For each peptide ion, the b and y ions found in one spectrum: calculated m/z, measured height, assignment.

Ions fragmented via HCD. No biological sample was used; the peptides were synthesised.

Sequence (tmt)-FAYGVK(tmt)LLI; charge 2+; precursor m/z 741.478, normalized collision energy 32
377.2386 290 b1
448.2757 250 b2
562.8470 370 b6^2
611.3391 150 b3
619.3891 689 b7^2
668.3605 70 b4
675.9311 999 b8^2
715.5280 130 y4
767.4290 90 b5
814.5963 30 y5
871.6178 170 y6
1034.6812 140 y7
1105.7183 190 y8

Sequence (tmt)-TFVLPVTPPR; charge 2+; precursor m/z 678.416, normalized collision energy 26
175.1190 120 y1
331.2179 559 b1
369.2245 300 y3
470.2722 60 y4
478.2863 320 b2
569.3406 20 y5
577.3547 539 b3
666.3933 799 y6
690.4388 999 b4
779.4774 380 y7
878.5458 290 y8
886.5599 160 b6
987.6076 569 b7
1025.6143 450 y9

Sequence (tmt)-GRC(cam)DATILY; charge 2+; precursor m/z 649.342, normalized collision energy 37
182.0812 210 y1
295.1652 150 y2
359.6788 999 b4^2
395.1974 250 b5^2
443.2928 40 b2
445.7212 889 b6^2
502.2632 539 b7^2
558.8053 150 b8^2
718.3504 280 b4
789.3875 100 b5
855.3917 150 y7
890.4352 480 b6
1003.5192 220 b7
1116.6033 20 b8

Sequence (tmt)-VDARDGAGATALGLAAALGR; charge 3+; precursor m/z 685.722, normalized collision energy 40
175.1190 802 y1
232.1404 92 y2
329.2386 250 b1
336.2055 184 b4^2
393.7190 999 b5^2
416.2616 131 y4
444.2656 736 b2
487.2987 250 y5
515.3027 184 b3
558.3358 145 y6
572.3014 145 b10^2
607.8200 237 b11^2
664.3620 184 b12^2
671.4038 158 b4
692.8727 552 b13^2
728.4413 486 y8
749.4148 197 b14^2
784.9333 276 b15^2
786.4307 118 b5
806.4499 381 y18^2
820.4519 131 b16^2
841.5254 184 y9
855.9705 105 b17^2
912.5625 184 y10
941.0232 92 b19^2
1013.6102 92 y11
1141.6688 118 y13
1269.7274 841 y15
1384.7543 92 y16

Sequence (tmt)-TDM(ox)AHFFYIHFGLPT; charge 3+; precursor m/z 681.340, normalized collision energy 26
217.1183 999 y2
330.2024 30 y3
401.1918 200 b5^2
446.2448 40 b2
474.7260 100 b6^2
534.2922 30 y5
548.2602 50 b7^2
629.7919 120 b8^2
664.3173 40 b4
671.3511 30 y6
686.3339 130 b9^2
754.8633 200 b10^2
801.3763 20 b5
828.3975 80 b11^2
856.4005 10 y14^2
856.9083 330 b12^2
913.4503 559 b13^2
947.4985 20 y8
1094.5669 40 y9
1241.6354 40 y10
1371.6605 30 b9

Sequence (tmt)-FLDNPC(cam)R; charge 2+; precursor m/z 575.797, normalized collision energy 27
175.1190 200 y1
377.2386 100 b1
432.2024 70 y3
490.3227 50 b2
546.2453 969 y4
605.3496 999 b3
661.2722 40 y5
719.3926 200 b4
774.3563 50 y6
976.4760 60 b6